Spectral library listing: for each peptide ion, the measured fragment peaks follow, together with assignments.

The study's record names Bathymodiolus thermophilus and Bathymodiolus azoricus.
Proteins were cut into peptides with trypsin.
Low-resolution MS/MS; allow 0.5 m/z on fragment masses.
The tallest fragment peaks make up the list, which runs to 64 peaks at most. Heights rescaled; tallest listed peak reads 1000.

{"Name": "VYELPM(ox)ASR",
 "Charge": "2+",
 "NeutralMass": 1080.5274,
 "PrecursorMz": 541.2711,
 "peak_list": {"235.19": [303, "a2"], "236.24": 31, "249.19": 34, "263.22": [358, "b2"], "264.27": 22, "277.29": 35, "278.35": 25, "289.32": 52, "293.28": 22, "333.38": [28, "y3"], "370.33": 29, "392.27": [309, "b3"], "393.31": [46, "b3 13C"], "401.55": 44, "402.60": 146, "403.57": 22, "406.45": 23, "410.44": 37, "454.46": 23, "455.92": 36, "461.26": 22, "469.61": 277, "470.28": 51, "477.36": [131, "a4"], "478.41": 22, "491.95": [134, "y8^2"], "501.50": 25, "505.29": [542, "b4"], "506.36": [112, "b4 13C"], "509.45": 22, "513.46": 22, "517.07": 36, "518.28": 26, "522.54": 32, "523.52": 80, "524.32": 34, "531.94": [364, "p-H2O^2"], "532.90": 91, "563.29": 44, "564.23": 65, "573.67": 28, "577.32": [1000, "y5"], "578.33": [239, "y5 13C"], "622.19": 30, "690.41": [416, "y6"], "691.46": [111, "y6 13C"], "710.26": 80, "711.34": 93, "725.38": 26, "749.47": [34, "b6"], "802.55": 37, "803.48": 112, "804.51": 139, "805.58": 22, "819.47": [796, "y7"], "820.48": [290, "b7"], "824.38": 130, "825.42": 137, "826.44": 30, "835.63": 30, "934.37": 42, "937.51": 35, "938.53": 61, "939.45": 31}}
Estimated confidence: confident

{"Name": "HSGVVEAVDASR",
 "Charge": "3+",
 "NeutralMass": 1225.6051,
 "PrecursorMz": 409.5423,
 "peak_list": {"171.16": 25, "175.17": [23, "y1"], "197.21": 22, "216.06": 51, "225.07": [35, "b2"], "262.29": 74, "263.22": 28, "274.22": [86, "y5^2"], "281.18": 38, "291.47": 24, "292.19": 35, "294.34": 40, "305.26": 51, "309.17": 154, "309.84": [137, "y6^2"], "312.25": 21, "330.20": 52, "331.96": 39, "333.26": [120, "y3"], "340.85": [320, "b7^2"], "363.39": 86, "370.70": 70, "373.47": 37, "374.28": 78, "376.43": 27, "381.27": [57, "b4"], "386.79": 28, "388.01": 37, "390.40": [1000, "b8^2"], "391.36": 180, "392.41": 95, "393.40": 24, "395.47": 22, "397.82": 87, "398.69": 24, "400.59": 263, "401.35": 246, "423.96": 21, "429.29": 58, "430.33": 38, "448.22": [936, "y4"], "449.23": [100, "y4 13C"], "456.26": 26, "480.30": [83, "b5"], "481.25": [21, "b5 13C"], "483.36": [151, "b10^2"], "500.65": 26, "507.72": 67, "510.25": 295, "511.33": 78, "512.74": 22, "521.95": 55, "526.64": 63, "540.44": 22, "547.28": [186, "y5"], "548.28": [29, "y5 13C"], "562.29": 24, "604.37": 74, "609.28": [115, "b6"], "610.35": [23, "b6 13C"], "618.42": [70, "y6"], "673.38": 41, "680.37": [274, "b7"], "681.41": [69, "b7 13C"]}}
Estimated confidence: confident

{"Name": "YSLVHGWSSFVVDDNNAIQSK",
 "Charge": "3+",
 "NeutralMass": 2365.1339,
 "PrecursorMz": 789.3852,
 "peak_list": {"345.40": 144, "362.34": [217, "y3"], "475.38": [156, "y4"], "546.32": [194, "y5"], "552.42": [138, "y10^2"], "595.36": 167, "600.52": 122, "618.97": 191, "623.54": [187, "b11-H2O^2"], "632.47": [643, "b11^2"], "660.51": [151, "y6"], "663.69": 118, "672.72": 145, "682.19": [208, "b12^2"], "689.56": 172, "715.35": 129, "718.49": 153, "734.40": 174, "739.49": [281, "b13^2"], "761.32": 144, "762.40": [224, "y14^2"], "766.44": 224, "771.43": 309, "772.43": 397, "774.52": [186, "y7"], "777.83": 415, "779.82": 137, "780.52": 167, "846.63": 220, "854.50": 142, "888.64": 133, "889.43": [302, "y8"], "902.47": 171, "911.38": 172, "932.57": 130, "944.63": 151, "946.65": [452, "b17^2"], "947.55": 273, "967.79": 180, "971.70": 126, "981.27": 167, "986.37": 157, "987.46": [157, "y9-NH3"], "988.64": 247, "994.18": [349, "b18-H2O^2"], "994.93": 292, "1002.80": 282, "1003.61": 609, "1004.48": [1000, "y9"], "1005.43": [327, "y9 13C"], "1033.38": 134, "1058.25": 217, "1059.27": 123, "1067.25": [592, "b19^2"], "1068.20": 434, "1086.53": [202, "y10-NH3"], "1103.56": [460, "y10"], "1104.51": [341, "y10 13C"], "1105.46": 136, "1110.82": [136, "b20^2"], "1164.53": [219, "b10"], "1165.49": [121, "b10 13C"], "1263.66": [183, "b11"], "1264.73": [145, "b11 13C"]}}
Estimated confidence: confident